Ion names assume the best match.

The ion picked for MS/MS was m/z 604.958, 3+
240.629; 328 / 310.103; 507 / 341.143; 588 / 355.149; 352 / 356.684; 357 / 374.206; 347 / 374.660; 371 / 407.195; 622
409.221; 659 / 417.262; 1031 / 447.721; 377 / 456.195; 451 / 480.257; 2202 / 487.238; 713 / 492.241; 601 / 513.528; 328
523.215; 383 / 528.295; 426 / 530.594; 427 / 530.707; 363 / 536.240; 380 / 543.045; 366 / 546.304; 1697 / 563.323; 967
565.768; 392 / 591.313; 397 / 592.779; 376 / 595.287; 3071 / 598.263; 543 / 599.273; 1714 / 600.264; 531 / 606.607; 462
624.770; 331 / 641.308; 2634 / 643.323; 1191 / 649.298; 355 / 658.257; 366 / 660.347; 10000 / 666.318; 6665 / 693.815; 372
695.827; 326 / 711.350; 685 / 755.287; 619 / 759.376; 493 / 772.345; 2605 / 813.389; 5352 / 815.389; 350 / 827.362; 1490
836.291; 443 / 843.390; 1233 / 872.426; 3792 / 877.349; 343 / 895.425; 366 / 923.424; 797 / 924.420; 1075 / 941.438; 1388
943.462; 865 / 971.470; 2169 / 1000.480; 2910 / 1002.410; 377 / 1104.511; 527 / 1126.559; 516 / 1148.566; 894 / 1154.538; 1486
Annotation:
409.221	y3 +FSR
480.257	y4 +A
240.629	y4++
595.287	y5 +D
666.318	y6 +A
813.389	y7 +F
407.195	y7++
941.438	y8 +Q
417.262	b3 +RFL
546.304	b4 +E
660.347	b5 +N
872.426	b7 +PD
1000.480	b8 +Q
649.298	y6-NH3
923.424	y8-H2O
924.420	y8-NH3
528.295	b4-H2O
643.323	b5-NH3
492.241	b8-NH3++
565.768	b9-NH3++
693.815	b12-H2O++
599.273	p-NH3+++
341.143	int. ENP
Putative peptide: RFLENPDQFADAFSR 99%
Modifications: none; Molecular formula: C81H117N23O25; Calculated mass: 1811.8591 Da; Matched intensity: 63%; From protein: Catalase-peroxidase (katG, A5FD11); Location: 413-427; Species: Flavobacterium johnsoniae; Order not fixed by the main ion series: R1-L3, P6-D7, F13-R15
Probable second peptide in the scan: KWDPNMAPYIYMER (3+), giving y4 598.263, b5 641.308, y5 711.350, b6 772.345, y7 971.470

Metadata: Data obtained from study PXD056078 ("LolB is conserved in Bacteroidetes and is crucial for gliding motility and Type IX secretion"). Biological source: Flavobacterium johnsoniae. Proteolytic enzyme: trypsin. What were the spectra measured on? timsTOF Pro.